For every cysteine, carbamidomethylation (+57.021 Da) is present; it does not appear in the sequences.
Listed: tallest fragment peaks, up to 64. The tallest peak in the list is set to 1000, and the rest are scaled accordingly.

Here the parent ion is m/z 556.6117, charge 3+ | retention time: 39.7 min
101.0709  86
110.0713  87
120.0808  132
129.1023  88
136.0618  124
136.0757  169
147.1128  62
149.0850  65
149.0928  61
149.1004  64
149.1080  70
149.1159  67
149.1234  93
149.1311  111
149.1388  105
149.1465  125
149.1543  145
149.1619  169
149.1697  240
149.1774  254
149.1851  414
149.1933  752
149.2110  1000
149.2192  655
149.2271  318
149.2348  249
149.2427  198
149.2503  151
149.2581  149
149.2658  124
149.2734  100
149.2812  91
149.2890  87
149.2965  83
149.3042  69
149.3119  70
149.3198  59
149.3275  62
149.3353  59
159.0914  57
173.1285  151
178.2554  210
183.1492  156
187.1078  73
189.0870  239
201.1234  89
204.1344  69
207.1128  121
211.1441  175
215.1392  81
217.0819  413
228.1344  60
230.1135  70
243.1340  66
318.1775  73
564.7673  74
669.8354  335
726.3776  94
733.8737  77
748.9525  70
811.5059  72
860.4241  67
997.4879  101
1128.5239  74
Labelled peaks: 147.1128 = y1, 204.1344 = y2, 318.1775 = y3, 860.4241 = y7, 997.4879 = y8, 1128.5239 = y9, 564.7673 = y9²⁺, 669.8354 = y11²⁺, 726.3776 = y12²⁺, 217.0819 = b2, 129.1023 = y1-H2O, 187.1078 = y2-NH3, 189.0870 = a2, 101.0709 = imm(Q), 110.0713 = imm(H), 159.0914 = imm(W)
Possible peptides:
* SELPIMHQDWLNGK (99%)
Modifications: none
Calculated monoisotopic mass: 1666.8137 Da
Intensity explained: 20%
Bond coverage: 8 of 13
Specificity: one end was not made by the enzyme
Order not shown by the fragments: S1-E2, P4-I5, Q8-L11

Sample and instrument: Organism(s): Homo sapiens. The study examines how ACAD10 and ACAD11 metabolize 4-hydroxy fatty acids and how ACAD10 is internally cleaved during maturation. This dataset contains proteomic analysis of HA-tagged ACAD10 pulled down from HepG2 cells, used to map the internal cleavage site of ACAD10 by searching with trypsin or GluC (semi-specific) digestion settings. Conditions of this sample: material: cell lysate affinity pull-down; extract: anti-HA pull-down. Proteolytic enzyme: trypsin. The spectra come from Orbitrap Fusion Lumos, and fragmentation was by HCD.